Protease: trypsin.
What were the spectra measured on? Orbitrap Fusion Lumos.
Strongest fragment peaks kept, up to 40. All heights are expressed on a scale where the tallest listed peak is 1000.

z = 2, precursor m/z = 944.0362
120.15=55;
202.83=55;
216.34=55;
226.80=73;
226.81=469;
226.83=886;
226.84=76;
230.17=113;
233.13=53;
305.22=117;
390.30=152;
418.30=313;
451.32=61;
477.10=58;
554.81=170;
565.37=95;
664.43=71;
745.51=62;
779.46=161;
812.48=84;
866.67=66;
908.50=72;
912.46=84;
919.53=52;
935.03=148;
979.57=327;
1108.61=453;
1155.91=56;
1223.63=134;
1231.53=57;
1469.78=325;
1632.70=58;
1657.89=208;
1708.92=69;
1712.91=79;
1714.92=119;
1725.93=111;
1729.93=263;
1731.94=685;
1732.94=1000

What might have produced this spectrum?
{"(+304.21)-IFVDEGPSMK(+304.21)R": "99%"}

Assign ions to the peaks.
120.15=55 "?";
202.83=55 "?";
216.34=55 "?";
226.80=73 "?";
226.81=469 "?";
226.83=886 "?";
226.84=76 "?";
230.17=113 "?";
233.13=53 "?";
305.22=117 "whole tag";
390.30=152 "a1";
418.30=313 "b1";
451.32=61 "?";
477.10=58 "?";
554.81=170 "y7 2+";
565.37=95 "b2";
664.43=71 "b3";
745.51=62 "?";
779.46=161 "b4";
812.48=84 "?";
866.67=66 "?";
908.50=72 "b5";
912.46=84 "?";
919.53=52 "?";
935.03=148 "precursor-H2O 2+";
979.57=327 "y6";
1108.61=453 "y7";
1155.91=56 "?";
1223.63=134 "y8";
1231.53=57 "?";
1469.78=325 "y10";
1632.70=58 "?";
1657.89=208 "?";
1708.92=69 "?";
1712.91=79 "?";
1714.92=119 "?";
1725.93=111 "?";
1729.93=263 "?";
1731.94=685 "?";
1732.94=1000 "?"

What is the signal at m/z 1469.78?
It is y10 at m/z 1469.78: the last 10 residues (FVDEGPSMKR), charge 1+.

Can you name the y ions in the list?
y6, y7, y8 and y10.

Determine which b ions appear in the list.
b1, b2, b3, b4 and b5.